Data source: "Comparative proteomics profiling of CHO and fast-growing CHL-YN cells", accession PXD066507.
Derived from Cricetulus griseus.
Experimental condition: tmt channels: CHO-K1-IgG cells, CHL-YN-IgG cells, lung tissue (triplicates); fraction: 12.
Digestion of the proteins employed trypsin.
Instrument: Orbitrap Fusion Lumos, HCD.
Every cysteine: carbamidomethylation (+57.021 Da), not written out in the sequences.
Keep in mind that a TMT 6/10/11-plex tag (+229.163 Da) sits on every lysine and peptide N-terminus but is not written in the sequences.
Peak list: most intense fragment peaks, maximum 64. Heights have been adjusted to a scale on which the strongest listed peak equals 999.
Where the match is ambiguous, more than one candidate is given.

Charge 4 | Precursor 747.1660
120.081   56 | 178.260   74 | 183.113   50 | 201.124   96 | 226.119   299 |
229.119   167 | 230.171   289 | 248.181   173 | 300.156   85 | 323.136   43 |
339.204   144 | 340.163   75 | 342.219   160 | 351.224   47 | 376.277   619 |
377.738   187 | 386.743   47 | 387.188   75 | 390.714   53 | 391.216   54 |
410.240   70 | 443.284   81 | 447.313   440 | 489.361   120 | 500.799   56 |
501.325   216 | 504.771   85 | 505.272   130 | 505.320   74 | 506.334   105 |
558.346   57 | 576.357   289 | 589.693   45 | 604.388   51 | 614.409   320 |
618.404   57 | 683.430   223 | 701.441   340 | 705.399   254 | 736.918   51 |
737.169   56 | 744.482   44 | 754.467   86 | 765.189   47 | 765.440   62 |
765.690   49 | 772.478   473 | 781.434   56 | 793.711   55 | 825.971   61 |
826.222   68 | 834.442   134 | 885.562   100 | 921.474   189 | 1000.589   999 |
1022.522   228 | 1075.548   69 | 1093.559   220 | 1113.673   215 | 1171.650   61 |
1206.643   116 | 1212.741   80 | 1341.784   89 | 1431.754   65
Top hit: TGLLSALDLVEVNPQLATSEEEAK (prob. 0.99)
Mods: only the fixed ones
Chemical formula: C125[13C]8H223N29[15N]2O45
Mass error: +0.9 ppm
Intensity explained: 76%
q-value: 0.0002
Stretches of unproven order: T1-L3, V12-N13, P14-Q15
Annotation: [(183.11, "LS-H2O internal"), (201.12, "LS internal"), (226.12, "PQ internal"), (229.12, "LD internal"), (230.17, "cleaved tag"), (300.16, "ALD internal"), (339.20, "PQL internal"), (340.16, "NPQ internal"), (376.28, "y1"), (387.19, "SALD internal"), (410.24, "PQLA internal"), (447.31, "y2"), (501.33, "b3"), (558.35, "y3-H2O"), (576.36, "y3"), (614.41, "b4"), (683.43, "b5-H2O"), (701.44, "b5"), (705.40, "y4"), (744.48, "a6"), (754.47, "b6-H2O"), (772.48, "b6"), (834.44, "y5"), (885.56, "b7"), (921.47, "y6"), (1000.59, "b8"), (1022.52, "y7"), (1075.55, "y8-H2O"), (1093.56, "y8"), (1113.67, "b9"), (1206.64, "y9"), (1212.74, "b10"), (1341.78, "b11"), (1431.75, "y11")]